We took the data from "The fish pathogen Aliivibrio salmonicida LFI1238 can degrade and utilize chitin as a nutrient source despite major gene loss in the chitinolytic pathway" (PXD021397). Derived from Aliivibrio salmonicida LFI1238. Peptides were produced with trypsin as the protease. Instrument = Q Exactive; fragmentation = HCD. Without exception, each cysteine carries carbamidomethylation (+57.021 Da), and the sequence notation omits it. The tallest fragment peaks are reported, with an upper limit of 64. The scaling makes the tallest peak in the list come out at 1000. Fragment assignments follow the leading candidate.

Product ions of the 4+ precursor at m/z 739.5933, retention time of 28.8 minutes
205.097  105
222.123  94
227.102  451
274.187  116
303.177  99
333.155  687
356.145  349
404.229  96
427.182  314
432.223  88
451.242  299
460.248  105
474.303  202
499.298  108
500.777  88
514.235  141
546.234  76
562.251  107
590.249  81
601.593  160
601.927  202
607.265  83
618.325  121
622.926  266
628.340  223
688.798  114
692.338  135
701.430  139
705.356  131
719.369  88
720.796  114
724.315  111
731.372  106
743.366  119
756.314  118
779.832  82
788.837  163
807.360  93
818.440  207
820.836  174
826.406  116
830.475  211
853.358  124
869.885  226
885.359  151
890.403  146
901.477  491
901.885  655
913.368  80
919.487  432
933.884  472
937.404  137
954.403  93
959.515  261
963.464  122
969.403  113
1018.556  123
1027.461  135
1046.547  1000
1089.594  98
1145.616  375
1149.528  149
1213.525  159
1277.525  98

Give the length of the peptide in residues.
26 residues in total.

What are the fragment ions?
303.18: y2+ | 356.15: int PEE | 427.18: int APEE | 451.24: b9-H2O++ | 460.25: b9++ | 499.30: y4-CH4SO+ | 500.78: b10-H2O++ | 514.24: y8-CH4SO++ | 546.23: y8++ | 590.25: int PEEAY | 618.33: b6+ | 622.93: y15+++ | 628.34: y5-CH4SO+ | 688.80: y11-CH4SO++ | 692.34: y5+ | 705.36: b7+ | 720.80: y11++ | 724.32: y12-CH4SO++ | 743.37: y6-CH4SO+ | 756.31: y12++ | 788.84: y13-CH4SO++ | 807.36: y6+ | 818.44: b8+ | 820.84: y13++ | 853.36: y14-CH4SO++ | 885.36: y14++ | 890.40: y7-CH4SO+ | 901.48: b9-H2O+ | 901.89: y15-CH4SO++ | 919.49: b9+ | 933.88: y15++ | 937.40: y16-CH4SO++ | 954.40: y7+ | 969.40: y16++ | 1018.56: b10+ | 1027.46: y8-CH4SO+ | 1089.59: b11+ | 1213.53: y10-CH4SO+ | 1277.53: y10+

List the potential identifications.
VAGDKFSITVAPEEAYGEHM(+15.99)DEM(+15.99)IQR (99%)
Probably co-isolated: FGQVSEENITVVR [z=2] - 205.10: b2+ | 274.19: y2+ | 333.16: b3+ | 432.22: b4+ | 474.30: y4+ | 701.43: y6+ | 830.48: y7+ | 959.52: y8+ | 1046.55: y9+ | 1145.62: y10+